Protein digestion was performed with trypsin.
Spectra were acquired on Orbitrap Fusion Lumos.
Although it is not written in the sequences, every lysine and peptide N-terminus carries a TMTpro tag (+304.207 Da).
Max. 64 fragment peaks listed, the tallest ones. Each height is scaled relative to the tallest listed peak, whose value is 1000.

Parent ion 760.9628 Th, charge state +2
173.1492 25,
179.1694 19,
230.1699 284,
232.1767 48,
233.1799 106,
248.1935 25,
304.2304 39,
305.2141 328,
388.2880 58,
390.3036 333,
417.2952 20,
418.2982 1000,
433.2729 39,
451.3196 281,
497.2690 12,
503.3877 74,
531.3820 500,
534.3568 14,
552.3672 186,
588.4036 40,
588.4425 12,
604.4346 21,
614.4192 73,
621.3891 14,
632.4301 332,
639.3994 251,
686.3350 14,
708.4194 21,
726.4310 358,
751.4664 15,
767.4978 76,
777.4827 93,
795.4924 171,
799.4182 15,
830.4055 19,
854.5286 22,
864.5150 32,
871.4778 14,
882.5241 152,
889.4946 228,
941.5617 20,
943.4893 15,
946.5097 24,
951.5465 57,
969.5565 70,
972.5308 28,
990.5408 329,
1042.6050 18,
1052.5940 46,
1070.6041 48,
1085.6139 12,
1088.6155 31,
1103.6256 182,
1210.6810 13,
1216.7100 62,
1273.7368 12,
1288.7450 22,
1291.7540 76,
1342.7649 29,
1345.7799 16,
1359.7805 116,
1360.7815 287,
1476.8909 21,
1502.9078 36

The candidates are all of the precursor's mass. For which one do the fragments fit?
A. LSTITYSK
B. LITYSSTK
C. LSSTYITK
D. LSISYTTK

Option B. Matches among the b and y ions: 4 for A, 14 for B, 6 for C and 6 for D.

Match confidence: firm, 99%
Ions assigned:
m/z 451.3196: y1
m/z 552.3672: y2
m/z 639.3994: y3
m/z 726.4310: y4
m/z 889.4946: y5
m/z 990.5408: y6
m/z 1103.6256: y7
m/z 418.2982: b1
m/z 531.3820: b2
m/z 632.4301: b3
m/z 795.4924: b4
m/z 882.5241: b5
m/z 969.5565: b6
m/z 1070.6041: b7
m/z 534.3568: y2-H2O
m/z 621.3891: y3-H2O
m/z 708.4194: y4-H2O
m/z 871.4778: y5-H2O
m/z 972.5308: y6-H2O
m/z 1085.6139: y7-H2O
m/z 614.4192: b3-H2O
m/z 777.4827: b4-H2O
m/z 864.5150: b5-H2O
m/z 951.5465: b6-H2O
m/z 1052.5940: b7-H2O
m/z 390.3036: a1
m/z 503.3877: a2
m/z 604.4346: a3
m/z 767.4978: a4
m/z 854.5286: a5
m/z 941.5617: a6
m/z 1042.6050: a7
m/z 305.2141: tag ion